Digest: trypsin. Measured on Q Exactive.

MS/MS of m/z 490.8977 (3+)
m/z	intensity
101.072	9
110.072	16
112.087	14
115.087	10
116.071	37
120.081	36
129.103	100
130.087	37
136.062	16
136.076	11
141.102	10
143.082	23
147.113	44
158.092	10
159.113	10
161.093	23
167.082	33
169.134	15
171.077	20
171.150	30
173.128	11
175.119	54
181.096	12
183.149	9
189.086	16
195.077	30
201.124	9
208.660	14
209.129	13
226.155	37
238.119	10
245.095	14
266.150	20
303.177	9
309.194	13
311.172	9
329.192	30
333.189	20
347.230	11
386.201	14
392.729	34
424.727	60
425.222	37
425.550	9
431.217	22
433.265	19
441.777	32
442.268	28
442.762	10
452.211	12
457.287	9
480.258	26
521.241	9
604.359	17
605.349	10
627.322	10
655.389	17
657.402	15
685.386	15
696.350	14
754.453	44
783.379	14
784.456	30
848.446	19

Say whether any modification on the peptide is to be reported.
Yes. Modification entry: phosphorylation on S4 and oxidation on M8.

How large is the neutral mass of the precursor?
That works out to 1469.671 Da: (m/z − 1.00728) × 3.

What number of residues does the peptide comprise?
It has 13 residues.

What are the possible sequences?
#1 STAS(ph)PVPM(ox)FKPGR, 90%

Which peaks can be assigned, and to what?
y7++ at 424.727; y1 at 175.119; imm. F at 120.081; y7-CH4SO++ at 392.729; y3 at 329.192; a2 at 161.093; b2-H2O at 171.077; y7 at 848.446; y5 at 604.359; b2 at 189.086; imm. R-NH3 at 112.087; y1-NH3 at 158.092; y4 at 457.287

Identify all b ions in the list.
b2.